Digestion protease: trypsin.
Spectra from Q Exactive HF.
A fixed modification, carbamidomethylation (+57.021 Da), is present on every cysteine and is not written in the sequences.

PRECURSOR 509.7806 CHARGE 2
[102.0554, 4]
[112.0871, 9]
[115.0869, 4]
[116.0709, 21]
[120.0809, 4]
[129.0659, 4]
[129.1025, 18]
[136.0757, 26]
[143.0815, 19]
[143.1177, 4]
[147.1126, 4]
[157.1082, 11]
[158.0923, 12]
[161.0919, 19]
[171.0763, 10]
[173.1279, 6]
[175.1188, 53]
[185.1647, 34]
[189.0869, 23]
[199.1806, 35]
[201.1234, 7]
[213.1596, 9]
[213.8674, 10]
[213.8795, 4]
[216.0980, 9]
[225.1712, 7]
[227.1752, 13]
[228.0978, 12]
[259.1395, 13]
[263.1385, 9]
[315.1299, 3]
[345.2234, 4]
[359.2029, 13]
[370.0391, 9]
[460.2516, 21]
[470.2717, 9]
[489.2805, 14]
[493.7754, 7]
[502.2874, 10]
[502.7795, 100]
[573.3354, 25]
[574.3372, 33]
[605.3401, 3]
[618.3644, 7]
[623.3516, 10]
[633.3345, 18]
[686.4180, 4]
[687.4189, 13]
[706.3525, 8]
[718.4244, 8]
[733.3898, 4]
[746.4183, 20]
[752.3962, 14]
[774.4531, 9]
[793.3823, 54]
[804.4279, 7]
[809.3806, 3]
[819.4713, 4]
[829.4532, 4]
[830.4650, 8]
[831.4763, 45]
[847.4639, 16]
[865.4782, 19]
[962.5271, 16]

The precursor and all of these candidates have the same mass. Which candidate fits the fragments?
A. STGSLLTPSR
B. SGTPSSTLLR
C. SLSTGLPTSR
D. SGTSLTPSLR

The answer is STGSLLTPSR, option A. Number of matched b and y ions: 7 for A, 1 for B, 4 for C and 3 for D.

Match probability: 0.99
Assignments: [(112.0871, "imm R-NH3"), (157.1082, "y1-H2O"), (158.0923, "y1-NH3"), (161.0919, "a2"), (171.0763, "b2-H2O"), (175.1188, "y1"), (189.0869, "b2"), (228.0978, "b3-H2O"), (315.1299, "b4-H2O"), (359.2029, "y3"), (460.2516, "y4"), (573.3354, "y5"), (686.4180, "y6"), (830.4650, "y8")]